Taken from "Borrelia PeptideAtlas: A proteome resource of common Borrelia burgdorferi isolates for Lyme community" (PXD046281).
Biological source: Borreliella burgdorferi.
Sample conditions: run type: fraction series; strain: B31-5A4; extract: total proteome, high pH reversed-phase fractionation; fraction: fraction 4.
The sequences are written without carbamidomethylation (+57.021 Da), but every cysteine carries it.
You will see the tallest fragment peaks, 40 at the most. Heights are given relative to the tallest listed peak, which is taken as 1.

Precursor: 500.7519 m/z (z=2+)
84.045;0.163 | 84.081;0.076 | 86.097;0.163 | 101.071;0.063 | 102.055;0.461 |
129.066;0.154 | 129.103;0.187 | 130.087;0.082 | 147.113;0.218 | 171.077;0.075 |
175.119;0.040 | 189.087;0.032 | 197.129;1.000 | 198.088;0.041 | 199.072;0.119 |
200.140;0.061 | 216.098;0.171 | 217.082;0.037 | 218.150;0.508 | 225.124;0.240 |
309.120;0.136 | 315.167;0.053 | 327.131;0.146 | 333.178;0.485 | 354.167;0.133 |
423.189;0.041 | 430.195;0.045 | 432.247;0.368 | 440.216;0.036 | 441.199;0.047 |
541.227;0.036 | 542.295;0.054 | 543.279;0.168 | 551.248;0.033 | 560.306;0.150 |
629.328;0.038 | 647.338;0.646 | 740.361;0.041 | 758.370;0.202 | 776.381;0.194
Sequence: (-18.01)-EIESQVDAK (very strong, 99%)
Formula: C42H69N11O17
Theoretical neutral mass: 999.4873 Da
Cleavages seen: 7 of 8
Observed mass: 999.489 Da
Residues whose order the peaks leave open: E1-I2
Explained peaks: a1 84.045, immonium K-NH3 84.081, immonium L/I 86.097, immonium Q 101.071, immonium E 102.055, y1-H2O 129.103, y1-NH3 130.087, y1 147.113, internal ES-CO 189.087, a2 197.129, internal SQ-H2O 198.088, internal ES-H2O 199.072, y2-H2O 200.140, internal SQ 216.098, internal ES 217.082, y2 218.150, b2 225.124, y3-H2O 315.167, y3 333.178, b3 354.167, b4-H2O 423.189, internal SQVD 430.195, y4 432.247, b4 441.199, y5-H2O 542.295, y5-NH3 543.279, b5-H2O 551.248, y5 560.306, y6-H2O 629.328, y6 647.338, y7-H2O 758.370, y7 776.381